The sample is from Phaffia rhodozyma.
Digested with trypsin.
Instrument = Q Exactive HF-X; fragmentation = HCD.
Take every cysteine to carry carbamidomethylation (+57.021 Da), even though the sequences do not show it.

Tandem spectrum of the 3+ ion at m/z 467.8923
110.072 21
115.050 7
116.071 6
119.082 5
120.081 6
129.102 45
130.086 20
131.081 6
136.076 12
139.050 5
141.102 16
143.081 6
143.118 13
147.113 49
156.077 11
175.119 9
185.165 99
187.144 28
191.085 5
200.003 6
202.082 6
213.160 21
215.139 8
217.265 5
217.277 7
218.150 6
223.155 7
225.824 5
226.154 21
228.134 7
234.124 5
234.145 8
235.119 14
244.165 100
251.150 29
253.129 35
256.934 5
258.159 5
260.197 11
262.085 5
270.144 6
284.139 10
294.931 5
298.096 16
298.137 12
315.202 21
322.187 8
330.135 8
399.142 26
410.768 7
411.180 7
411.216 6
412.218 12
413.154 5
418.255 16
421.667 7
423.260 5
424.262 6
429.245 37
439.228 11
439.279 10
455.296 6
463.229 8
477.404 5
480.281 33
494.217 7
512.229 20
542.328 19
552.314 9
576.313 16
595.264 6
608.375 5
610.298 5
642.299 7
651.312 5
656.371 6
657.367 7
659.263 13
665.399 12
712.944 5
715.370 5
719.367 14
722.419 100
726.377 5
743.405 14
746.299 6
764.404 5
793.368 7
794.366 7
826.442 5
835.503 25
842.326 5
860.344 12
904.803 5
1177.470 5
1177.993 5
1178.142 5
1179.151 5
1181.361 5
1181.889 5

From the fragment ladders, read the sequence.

The precursor's neutral mass is 1400.655 Da, given m/z 467.8923 and charge 3+.

From a start of water plus a proton (19.018), the y ions read from the C-terminal end:
y1 147.113: +128.095 = K
y2 244.165: +97.052 = P
y3 315.202: +71.037 = A
y4 429.245: +114.043 = N
y5 542.328: +113.083 = L/I
y6 656.371: +114.043 = N
y7 743.405: +87.034 = S
The last y ion falls 658.26 short of MH+, which corresponds to a gap, left open

b-ion series, N-terminus onward, starting at 1.007 (a proton):
b2 262.085: +261.078 = a gap that may be C(+57.02) + T, or M(+15.99) + N (this step gives no order)
b3 399.142: +137.057 = H
b4 512.229: +113.087 = L/I
b5 659.263: +147.034 = M(+15.99)
b6 746.299: +87.036 = S
b7 860.344: +114.045 = N

These steps get as far as [gap 261.078]HLM(+15.99)SNLNAPK, leaving the gaps open. Each L may be isoleucine.

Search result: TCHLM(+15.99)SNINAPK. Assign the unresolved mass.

Gap 261.078 -> TC(+57.02) (261.078)
The peptide's calculated mass is 1400.654 Da.

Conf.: 99%
Peak annotations: 110.072 [immonium H]; 129.102 [y1-H2O]; 130.086 [y1-NH3]; 147.113 [y1]; 226.154 [y2-H2O]; 244.165 [y2]; 262.085 [b2]; 315.202 [y3]; 330.135 [b5++]; 399.142 [b3]; 411.180 [internal-CHL]; 412.218 [y4-NH3]; 421.667 [b7-H2O++]; 429.245 [y4]; 494.217 [b4-H2O]; 512.229 [b4]; 542.328 [y5]; 595.264 [b5-CH4SO]; 642.299 [y11-NH3++]; 656.371 [y6]; 659.263 [b5]; 726.377 [y7-NH3]; 743.405 [y7]; 746.299 [b6]; 826.442 [y8-CH4SO]; 842.326 [b7-H2O]; 860.344 [b7]